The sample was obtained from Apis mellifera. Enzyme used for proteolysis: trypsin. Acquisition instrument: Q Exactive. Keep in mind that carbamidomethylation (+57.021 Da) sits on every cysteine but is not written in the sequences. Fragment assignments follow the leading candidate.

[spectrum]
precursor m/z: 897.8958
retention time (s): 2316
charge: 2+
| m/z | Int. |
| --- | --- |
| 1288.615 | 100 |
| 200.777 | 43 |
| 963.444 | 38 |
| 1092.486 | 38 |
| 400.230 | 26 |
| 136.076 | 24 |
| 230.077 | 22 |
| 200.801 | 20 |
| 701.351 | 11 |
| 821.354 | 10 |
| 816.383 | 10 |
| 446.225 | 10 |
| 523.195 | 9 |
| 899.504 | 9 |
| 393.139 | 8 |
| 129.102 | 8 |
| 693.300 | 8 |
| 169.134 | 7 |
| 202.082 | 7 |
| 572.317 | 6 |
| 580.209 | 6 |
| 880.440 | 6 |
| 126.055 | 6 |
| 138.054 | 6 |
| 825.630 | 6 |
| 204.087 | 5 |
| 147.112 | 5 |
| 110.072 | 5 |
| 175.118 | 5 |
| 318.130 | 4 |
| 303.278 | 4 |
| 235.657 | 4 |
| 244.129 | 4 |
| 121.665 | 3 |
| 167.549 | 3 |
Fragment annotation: 175.118 is y(1)+ +R, 400.230 is y(4)+ +PGA, 572.317 is y(6)+ +TA, 701.351 is y(7)+ +E, 816.383 is y(8)+ +D, 963.444 is y(9)+ +F, 1092.486 is y(10)+ +E, 1288.615 is y(12)+ +PV, 230.077 is b(2)+ +ND, 393.139 is b(3)+ +Y, 202.082 is a(2)+, 136.076 is imm(Y)
Suggested sequence: NDYNPVEFDETAPGAR
Assignment confidence: very likely, 90%
Calculated mass: 1793.7857 Da
Explained intensity: 61%
Bond coverage: 10 of 15
Species: Apis mellifera
Order not shown by the fragments: N1-D2, P5-V6, T11-A12, P13-A15